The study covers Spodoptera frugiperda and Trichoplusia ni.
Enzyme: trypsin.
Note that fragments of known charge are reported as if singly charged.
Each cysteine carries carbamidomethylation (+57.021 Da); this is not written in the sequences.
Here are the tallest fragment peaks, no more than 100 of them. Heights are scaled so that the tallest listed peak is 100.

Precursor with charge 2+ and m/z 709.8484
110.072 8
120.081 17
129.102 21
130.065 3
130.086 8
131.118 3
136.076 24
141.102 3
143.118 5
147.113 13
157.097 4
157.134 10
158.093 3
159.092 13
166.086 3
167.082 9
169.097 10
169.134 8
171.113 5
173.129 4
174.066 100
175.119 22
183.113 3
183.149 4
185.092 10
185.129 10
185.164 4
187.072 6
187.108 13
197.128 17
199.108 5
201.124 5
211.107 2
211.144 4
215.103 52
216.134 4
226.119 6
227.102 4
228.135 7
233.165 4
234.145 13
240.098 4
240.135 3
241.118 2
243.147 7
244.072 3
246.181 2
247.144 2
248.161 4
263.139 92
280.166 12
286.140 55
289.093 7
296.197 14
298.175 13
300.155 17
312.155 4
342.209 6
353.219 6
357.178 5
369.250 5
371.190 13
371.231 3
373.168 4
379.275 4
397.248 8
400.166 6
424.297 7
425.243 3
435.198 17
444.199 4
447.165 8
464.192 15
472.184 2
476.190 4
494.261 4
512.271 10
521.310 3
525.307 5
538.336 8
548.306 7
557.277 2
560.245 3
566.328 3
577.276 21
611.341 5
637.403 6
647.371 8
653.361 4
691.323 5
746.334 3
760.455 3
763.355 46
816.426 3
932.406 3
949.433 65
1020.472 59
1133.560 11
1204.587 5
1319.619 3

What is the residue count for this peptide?
A total of 11 residues.

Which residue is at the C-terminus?
Arginine, symbol R.

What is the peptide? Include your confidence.
VDALAWWLCER - 99%

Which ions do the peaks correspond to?
158.09	y1-NH3
159.09	immonium W
175.12	y1
187.11	a2
215.10	b2
286.14	b3
300.16	DAL internal
371.19	DALA internal
447.17	y3-NH3
464.19	y3
560.25	y4-NH3
577.28	y4
746.33	y5-NH3
763.36	y5
932.41	y6-NH3
949.43	y6
1020.47	y7
1133.56	y8
1204.59	y9
1319.62	y10